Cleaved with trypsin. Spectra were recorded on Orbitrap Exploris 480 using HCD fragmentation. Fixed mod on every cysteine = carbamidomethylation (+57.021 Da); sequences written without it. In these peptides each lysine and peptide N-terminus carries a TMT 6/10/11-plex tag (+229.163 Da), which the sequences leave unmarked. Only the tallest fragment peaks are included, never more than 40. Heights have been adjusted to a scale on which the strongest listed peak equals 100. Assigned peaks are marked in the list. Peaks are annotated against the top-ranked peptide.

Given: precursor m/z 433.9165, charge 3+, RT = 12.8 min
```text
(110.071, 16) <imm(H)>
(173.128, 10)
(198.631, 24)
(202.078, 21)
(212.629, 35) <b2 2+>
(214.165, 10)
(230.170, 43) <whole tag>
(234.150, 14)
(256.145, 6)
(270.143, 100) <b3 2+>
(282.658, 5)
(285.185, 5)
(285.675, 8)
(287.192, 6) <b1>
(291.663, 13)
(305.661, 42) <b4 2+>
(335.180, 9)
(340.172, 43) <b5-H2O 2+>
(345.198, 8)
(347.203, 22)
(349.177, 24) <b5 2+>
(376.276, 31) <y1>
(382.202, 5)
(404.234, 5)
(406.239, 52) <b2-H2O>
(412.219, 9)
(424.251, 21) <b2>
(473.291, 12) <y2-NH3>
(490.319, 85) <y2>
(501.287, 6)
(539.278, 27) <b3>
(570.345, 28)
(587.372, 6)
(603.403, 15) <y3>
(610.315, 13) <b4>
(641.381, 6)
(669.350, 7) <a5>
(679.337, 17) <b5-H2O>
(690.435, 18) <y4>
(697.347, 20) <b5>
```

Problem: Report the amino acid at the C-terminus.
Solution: Lysine (K)

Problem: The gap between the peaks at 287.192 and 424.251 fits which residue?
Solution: Measured gap 137.059 versus residue mass 137.059: a match to histidine (H).

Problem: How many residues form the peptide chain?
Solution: Peptide length = 8 residues.

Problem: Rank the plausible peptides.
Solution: GHDASINK, probability 0.90

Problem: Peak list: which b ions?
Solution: b1, b2, b3, b4 and b5.